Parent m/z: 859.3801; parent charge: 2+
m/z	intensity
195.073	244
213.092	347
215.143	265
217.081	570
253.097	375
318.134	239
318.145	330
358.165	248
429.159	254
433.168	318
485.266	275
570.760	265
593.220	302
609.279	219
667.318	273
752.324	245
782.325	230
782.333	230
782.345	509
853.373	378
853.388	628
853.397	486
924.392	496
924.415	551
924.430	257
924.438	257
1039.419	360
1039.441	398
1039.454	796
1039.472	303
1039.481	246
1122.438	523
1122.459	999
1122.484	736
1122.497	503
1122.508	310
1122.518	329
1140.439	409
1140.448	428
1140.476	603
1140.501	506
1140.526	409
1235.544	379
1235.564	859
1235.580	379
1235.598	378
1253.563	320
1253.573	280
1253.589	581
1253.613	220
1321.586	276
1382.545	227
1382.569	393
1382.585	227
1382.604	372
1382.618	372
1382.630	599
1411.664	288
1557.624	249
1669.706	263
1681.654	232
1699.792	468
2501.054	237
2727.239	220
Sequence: DATEIHDAADTIETDT
Probability correct: 99%
PTMs: none; Formula: C69H108N18O33; Theoretical neutral mass: 1716.7326 Da; Share of listed intensity explained: 23%; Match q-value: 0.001; Source protein: Drebrin (DBN1, Q16643); Position in protein: 442-457; Protein's organism: Homo sapiens
Annotation: y2-H2O at 217.081 | y3-H2O at 318.134 | b11++ at 570.760 | b6 at 667.318 | b7 at 782.333 | b8 at 853.373 | b9 at 924.415 | b10 at 1039.441 | b11-H2O at 1122.459 | b11 at 1140.476 | b12-H2O at 1235.544 | b12 at 1253.563 | b13 at 1382.604

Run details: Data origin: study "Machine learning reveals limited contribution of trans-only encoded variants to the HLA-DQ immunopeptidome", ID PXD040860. The sample was sourced from Homo sapiens. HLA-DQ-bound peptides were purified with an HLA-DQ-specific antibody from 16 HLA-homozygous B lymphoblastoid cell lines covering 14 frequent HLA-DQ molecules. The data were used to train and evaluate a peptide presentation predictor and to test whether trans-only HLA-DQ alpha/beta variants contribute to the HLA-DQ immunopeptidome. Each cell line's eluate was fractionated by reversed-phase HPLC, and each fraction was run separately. Which protease was used? None; the peptides were measured undigested. Instrument | TripleTOF 5600.